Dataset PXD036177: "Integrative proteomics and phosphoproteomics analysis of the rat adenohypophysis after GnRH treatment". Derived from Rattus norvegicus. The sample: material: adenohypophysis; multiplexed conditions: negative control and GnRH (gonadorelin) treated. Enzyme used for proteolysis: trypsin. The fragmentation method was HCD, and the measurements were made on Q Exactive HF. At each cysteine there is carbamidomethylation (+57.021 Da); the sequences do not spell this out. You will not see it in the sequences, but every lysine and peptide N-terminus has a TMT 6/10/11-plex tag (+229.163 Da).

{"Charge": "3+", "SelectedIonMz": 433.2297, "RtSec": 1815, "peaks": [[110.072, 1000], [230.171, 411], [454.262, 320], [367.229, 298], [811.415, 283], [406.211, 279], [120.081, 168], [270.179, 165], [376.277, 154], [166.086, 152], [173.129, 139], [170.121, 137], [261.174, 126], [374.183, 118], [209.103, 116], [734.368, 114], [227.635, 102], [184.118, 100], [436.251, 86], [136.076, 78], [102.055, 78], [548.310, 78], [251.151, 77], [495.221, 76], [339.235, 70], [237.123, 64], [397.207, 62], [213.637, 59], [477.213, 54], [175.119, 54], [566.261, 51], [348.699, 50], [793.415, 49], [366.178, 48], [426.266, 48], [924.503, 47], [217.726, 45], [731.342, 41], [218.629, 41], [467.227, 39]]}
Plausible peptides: {"HSIEDIHAF": 0.99}
PTMs: only the fixed ones
Chemical formula: C56[13C]4H89N14[15N]O17
Calculated mass: 1296.6665 Da
Intensity explained: 76%
Cleavages seen: 8 of 8
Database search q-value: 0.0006
Termini: one end was not made by the enzyme
Stretches of unproven order: none
Assigned peaks: 102.06 (imm. E), 110.07 (imm. H), 120.08 (imm. F), 166.09 (y1), 184.12 (b1 2+), 209.10 (internal HA), 218.63 (b2-H2O 2+), 227.64 (b2 2+), 230.17 (tag ion), 237.12 (y2), 251.15 (internal IH), 339.24 (a1), 348.70 (b4 2+), 366.18 (internal DIH), 367.23 (b1), 374.18 (y3), 397.21 (b5-H2O 2+), 406.21 (b5 2+), 426.27 (a2), 436.25 (b2-H2O), 454.26 (b2), 495.22 (internal EDIH), 731.34 (y6), 811.42 (b5), 924.50 (b6)